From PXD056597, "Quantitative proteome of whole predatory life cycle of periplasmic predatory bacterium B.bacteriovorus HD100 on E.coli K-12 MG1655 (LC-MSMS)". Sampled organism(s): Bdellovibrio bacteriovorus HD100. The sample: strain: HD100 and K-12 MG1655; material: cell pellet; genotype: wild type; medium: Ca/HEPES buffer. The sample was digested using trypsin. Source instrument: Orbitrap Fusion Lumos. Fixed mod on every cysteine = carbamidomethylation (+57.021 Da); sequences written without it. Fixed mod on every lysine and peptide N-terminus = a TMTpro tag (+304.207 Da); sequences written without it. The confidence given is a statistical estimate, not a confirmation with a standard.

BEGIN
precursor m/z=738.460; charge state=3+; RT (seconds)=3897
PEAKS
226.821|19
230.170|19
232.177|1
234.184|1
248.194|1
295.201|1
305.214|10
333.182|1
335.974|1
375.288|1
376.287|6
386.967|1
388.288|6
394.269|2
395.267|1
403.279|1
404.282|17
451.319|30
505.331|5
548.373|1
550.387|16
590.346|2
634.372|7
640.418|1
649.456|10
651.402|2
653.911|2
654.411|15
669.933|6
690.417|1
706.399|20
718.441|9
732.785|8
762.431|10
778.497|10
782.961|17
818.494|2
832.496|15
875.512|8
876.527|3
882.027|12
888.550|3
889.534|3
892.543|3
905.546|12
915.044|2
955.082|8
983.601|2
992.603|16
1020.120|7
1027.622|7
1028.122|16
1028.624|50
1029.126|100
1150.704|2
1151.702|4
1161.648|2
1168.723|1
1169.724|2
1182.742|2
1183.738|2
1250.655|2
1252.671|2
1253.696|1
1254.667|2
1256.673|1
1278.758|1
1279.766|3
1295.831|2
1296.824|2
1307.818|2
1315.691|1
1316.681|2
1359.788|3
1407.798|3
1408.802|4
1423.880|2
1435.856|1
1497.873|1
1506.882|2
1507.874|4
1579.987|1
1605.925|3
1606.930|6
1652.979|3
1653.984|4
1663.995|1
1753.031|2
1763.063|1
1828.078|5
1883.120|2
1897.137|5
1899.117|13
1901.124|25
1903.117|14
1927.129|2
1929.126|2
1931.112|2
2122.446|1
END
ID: VTEQLKQEVVK (99%)
PTMs: only the fixed ones; Explained intensity: 35%; Bond coverage: 10 of 10; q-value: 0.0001; Protein's organism: Bdellovibrio bacteriovorus
What each peak is: 451.319 y1; 404.282 b1; 782.961 b8++; 550.387 y2; 654.411 b6++; 832.496 b9++; 905.546 y10++; 882.027 b10++; 762.431 b4; 305.214 cleaved tag; 778.497 y4; 649.456 y3; 718.441 b7++; 732.785 parent-NH3+++; 875.512 b5; 634.372 b3; 669.933 y6++; 376.287 a1; 505.331 b2; 888.550 y5-H2O; 889.534 y5-NH3; 1307.818 b6; 1663.995 b9; 1763.063 b10; 1579.987 y8